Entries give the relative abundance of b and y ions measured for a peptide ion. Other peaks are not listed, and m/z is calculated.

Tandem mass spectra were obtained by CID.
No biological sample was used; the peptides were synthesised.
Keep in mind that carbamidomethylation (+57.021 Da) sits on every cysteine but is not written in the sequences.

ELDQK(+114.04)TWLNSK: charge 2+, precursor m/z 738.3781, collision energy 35
234.14 : 15 <y2>
243.13 : 3 <b2>
348.19 : 58 <y3>
358.16 : 3 <b3>
364.68 : 2 <b5^2>
461.27 : 55 <y4>
486.22 : 17 <b4>
495.77 : 3 <y7^2>
559.80 : 41 <y8^2>
564.79 : 5 <b8^2>
617.31 : 100 <y9^2>
621.81 : 24 <b9^2>
647.35 : 60 <y5>
665.33 : 5 <b10^2>
673.86 : 30 <y10^2>
728.36 : 18 <b5>
748.40 : 71 <y6>
829.41 : 20 <b6>
990.54 : 23 <y7>
1015.48 : 10 <b7>
1118.60 : 4 <y8>
1128.57 : 26 <b8>
1233.62 : 10 <y9>
1242.61 : 14 <b9>
1329.64 : 4 <b10>

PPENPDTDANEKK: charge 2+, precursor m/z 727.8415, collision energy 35
275.21 : 16 <y2>
324.16 : 7 <b3>
404.25 : 3 <y3>
438.20 : 28 <b4>
509.25 : 4 <y9^2>
518.29 : 6 <y4>
566.27 : 9 <y10^2>
589.33 : 75 <y5>
630.79 : 6 <y11^2>
650.28 : 60 <b6>
654.79 : 3 <b12^2>
679.32 : 74 <y12^2>
704.36 : 6 <y6>
751.33 : 9 <b7>
805.41 : 47 <y7>
866.35 : 100 <b8>
920.43 : 9 <y8>
937.39 : 15 <b9>
1017.48 : 50 <y9>
1051.43 : 18 <b10>
1131.53 : 16 <y10>
1180.48 : 79 <b11>
1260.57 : 7 <y11>
1308.57 : 41 <b12>
1357.62 : 6 <y12>

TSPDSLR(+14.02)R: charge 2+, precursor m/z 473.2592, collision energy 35
175.12 : 14 <y1>
189.09 : 8 <b2>
273.18 : 100 <y4^2>
286.14 : 13 <b3>
330.69 : 5 <y5^2>
345.24 : 2 <y2>
379.22 : 89 <y6^2>
386.20 : 3 <b7^2>
401.17 : 6 <b4>
422.74 : 16 <y7^2>
458.32 : 24 <y3>
545.35 : 10 <y4>
601.28 : 4 <b6>
660.38 : 12 <y5>
757.43 : 6 <y6>
771.40 : 19 <b7>

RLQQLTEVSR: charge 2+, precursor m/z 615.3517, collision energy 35
175.12 : 8 <y1>
262.15 : 5 <y2>
270.19 : 7 <b2>
296.16 : 2 <y5^2>
352.70 : 6 <y6^2>
361.22 : 67 <y3>
370.72 : 2 <b6^2>
398.25 : 7 <b3>
416.73 : 3 <y7^2>
435.25 : 2 <b7^2>
484.78 : 3 <b8^2>
490.26 : 6 <y4>
526.31 : 19 <b4>
528.30 : 5 <b9^2>
537.30 : 3 <y9^2>
591.31 : 19 <y5>
639.39 : 18 <b5>
704.39 : 11 <y6>
740.44 : 12 <b6>
832.45 : 12 <y7>
869.48 : 100 <b7>
960.51 : 16 <y8>
968.55 : 33 <b8>
1055.58 : 30 <b9>
1073.59 : 31 <y9>

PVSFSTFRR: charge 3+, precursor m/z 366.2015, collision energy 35
197.13 : 5 <b2>
407.22 : 2 <y6^2>
450.74 : 100 <y7^2>
500.27 : 21 <y8^2>

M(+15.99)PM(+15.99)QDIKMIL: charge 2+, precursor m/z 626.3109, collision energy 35
245.19 : 4 <y2>
366.72 : 1 <y6^2>
376.23 : 1 <y3>
392.13 : 5 <b3>
438.70 : 4 <b7^2>
504.32 : 16 <y4>
520.19 : 24 <b4>
552.79 : 9 <y9^2>
560.76 : 100 <b9^2>
617.41 : 13 <y5>
732.43 : 27 <y6>
748.30 : 4 <b6>
860.49 : 22 <y7>
876.40 : 2 <b7>
1007.53 : 7 <y8>
1120.52 : 3 <b9>

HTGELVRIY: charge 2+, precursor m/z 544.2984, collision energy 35
239.11 : 38 <b2>
397.22 : 31 <b7^2>
451.27 : 8 <y3>
453.76 : 54 <b8^2>
663.42 : 15 <y5>
849.48 : 100 <y7>
950.53 : 46 <y8>

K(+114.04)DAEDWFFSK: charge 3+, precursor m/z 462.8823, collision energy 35
147.11 : 5 <y1>
215.11 : 3 <b3^2>
234.14 : 10 <y2>
264.64 : 23 <y4^2>
279.63 : 11 <b4^2>
337.14 : 16 <b5^2>
358.17 : 38 <b2>
381.21 : 68 <y3>
415.20 : 24 <y6^2>
429.21 : 12 <b3>
430.18 : 100 <b6^2>
479.72 : 3 <y7^2>
503.72 : 37 <b7^2>
515.24 : 2 <y8^2>
528.28 : 100 <y4>
558.25 : 20 <b4>
572.75 : 4 <y9^2>
577.25 : 34 <b8^2>
620.77 : 13 <b9^2>
673.28 : 24 <b5>
714.36 : 13 <y5>
829.39 : 8 <y6>
859.36 : 10 <b6>

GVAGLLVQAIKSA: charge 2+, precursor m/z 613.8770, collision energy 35
177.09 : 4 <y2>
228.13 : 2 <b3>
305.18 : 22 <y3>
358.72 : 3 <y7^2>
398.24 : 7 <b5>
418.27 : 5 <y4>
471.80 : 2 <y9^2>
489.30 : 7 <y5>
500.31 : 7 <y10^2>
511.32 : 15 <b6>
525.84 : 40 <b11^2>
535.83 : 12 <y11^2>
569.35 : 100 <b12^2>
585.37 : 10 <y12^2>
716.43 : 5 <y7>
738.45 : 6 <b8>
809.49 : 9 <b9>
829.51 : 4 <y8>
922.57 : 91 <b10>
999.62 : 3 <y10>
1050.67 : 36 <b11>

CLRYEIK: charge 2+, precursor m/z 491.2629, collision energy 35
147.11 : 5 <y1>
260.20 : 36 <y2>
361.67 : 3 <b5^2>
430.22 : 2 <b3>
552.30 : 2 <y4>
593.29 : 2 <b4>
708.40 : 2 <y5>
722.33 : 100 <b5>
835.41 : 37 <b6>

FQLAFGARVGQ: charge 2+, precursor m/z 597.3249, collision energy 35
204.10 : 7 <y2>
276.13 : 63 <b2>
294.17 : 1 <y6^2>
303.17 : 11 <y3>
367.70 : 2 <y7^2>
389.22 : 36 <b3>
446.25 : 2 <b8^2>
459.27 : 27 <y4>
460.26 : 37 <b4>
495.78 : 4 <b9^2>
523.79 : 11 <y10^2>
530.30 : 18 <y5>
587.33 : 69 <y6>
607.32 : 17 <b5>
664.35 : 8 <b6>
734.39 : 100 <y7>
735.38 : 44 <b7>
805.43 : 77 <y8>
891.48 : 33 <b8>
918.52 : 99 <y9>
990.55 : 24 <b9>
1046.57 : 2 <y10>
1047.57 : 15 <b10>